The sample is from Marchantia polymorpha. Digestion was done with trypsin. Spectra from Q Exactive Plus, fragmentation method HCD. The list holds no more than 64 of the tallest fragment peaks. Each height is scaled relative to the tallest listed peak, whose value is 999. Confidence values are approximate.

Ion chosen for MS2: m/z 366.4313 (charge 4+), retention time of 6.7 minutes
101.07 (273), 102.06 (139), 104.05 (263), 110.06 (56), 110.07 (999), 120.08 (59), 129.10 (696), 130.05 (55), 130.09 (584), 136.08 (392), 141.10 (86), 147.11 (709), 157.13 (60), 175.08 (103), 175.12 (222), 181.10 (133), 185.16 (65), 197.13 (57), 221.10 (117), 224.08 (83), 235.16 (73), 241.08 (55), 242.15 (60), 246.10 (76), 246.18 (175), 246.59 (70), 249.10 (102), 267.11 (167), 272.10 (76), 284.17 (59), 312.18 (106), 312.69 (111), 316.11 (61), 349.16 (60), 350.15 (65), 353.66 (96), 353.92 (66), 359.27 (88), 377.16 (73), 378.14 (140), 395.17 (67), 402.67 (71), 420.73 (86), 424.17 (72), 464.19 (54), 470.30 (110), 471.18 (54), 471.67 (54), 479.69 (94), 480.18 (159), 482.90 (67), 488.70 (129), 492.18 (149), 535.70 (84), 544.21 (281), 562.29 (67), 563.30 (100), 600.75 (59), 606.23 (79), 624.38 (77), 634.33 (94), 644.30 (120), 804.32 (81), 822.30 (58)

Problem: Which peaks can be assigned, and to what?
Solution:
147.11 → y(1) +K
246.18 → y(2) +V
359.27 → y(3) +L
624.38 → y(5) +HQ
312.69 → y(5)^2
420.73 → y(7)^2 +SE
395.17 → b(3) +QEH
488.70 → b(8)^2
129.10 → y(1)-H2O
130.09 → y(1)-NH3
470.30 → y(4)-NH3
241.08 → b(2)-NH3
377.16 → b(3)-H2O
378.14 → b(3)-NH3
492.18 → b(4)-NH3
246.10 → b(4)-H2O^2
246.59 → b(4)-NH3^2
606.23 → b(5)-NH3
822.30 → b(7)-NH3
479.69 → b(8)-H2O^2
480.18 → b(8)-NH3^2
544.21 → b(9)-NH3^2
600.75 → b(10)-NH3^2
101.07 → a(1)
242.15 → int QL
102.06 → E immonium
110.07 → H immonium

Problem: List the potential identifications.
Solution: QEHNNSEHQLVK
Estimated confidence: 99%
Not ruled out: none close

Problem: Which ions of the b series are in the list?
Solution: b3 and b8.

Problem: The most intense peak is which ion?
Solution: That's H immonium at m/z 110.07, in other words the immonium ion of histidine.